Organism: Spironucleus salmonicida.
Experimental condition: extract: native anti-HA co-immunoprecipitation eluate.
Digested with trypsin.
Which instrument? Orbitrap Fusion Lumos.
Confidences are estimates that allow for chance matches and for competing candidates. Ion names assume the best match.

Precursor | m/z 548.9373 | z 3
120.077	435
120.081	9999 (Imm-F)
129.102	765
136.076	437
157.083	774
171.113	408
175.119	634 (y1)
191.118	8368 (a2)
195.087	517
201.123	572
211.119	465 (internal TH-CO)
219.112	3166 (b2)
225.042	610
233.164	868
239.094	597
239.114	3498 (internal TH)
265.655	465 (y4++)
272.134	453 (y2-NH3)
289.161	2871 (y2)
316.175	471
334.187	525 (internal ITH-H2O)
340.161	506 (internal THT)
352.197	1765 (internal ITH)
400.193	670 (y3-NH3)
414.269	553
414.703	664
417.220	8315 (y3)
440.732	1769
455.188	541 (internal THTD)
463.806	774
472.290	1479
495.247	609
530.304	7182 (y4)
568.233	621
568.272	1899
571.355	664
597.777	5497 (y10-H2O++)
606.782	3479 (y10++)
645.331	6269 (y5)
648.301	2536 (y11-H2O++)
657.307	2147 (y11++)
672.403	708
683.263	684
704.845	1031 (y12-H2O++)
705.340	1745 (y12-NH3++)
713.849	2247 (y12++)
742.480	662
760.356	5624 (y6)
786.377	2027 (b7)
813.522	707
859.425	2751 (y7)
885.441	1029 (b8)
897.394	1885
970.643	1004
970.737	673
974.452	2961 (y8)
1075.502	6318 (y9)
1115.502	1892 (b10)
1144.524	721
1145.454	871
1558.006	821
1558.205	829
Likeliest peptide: AFITHTDVDDIQNR
Probability correct: 99%
Modified residues: none | Chemical formula: C70H109N21O25 | Theoretical neutral mass: 1643.7903 Da | Explained intensity: 79% | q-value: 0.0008 | Protein's organism: Spironucleus salmonicida | Precursor neutral mass: 1643.790 Da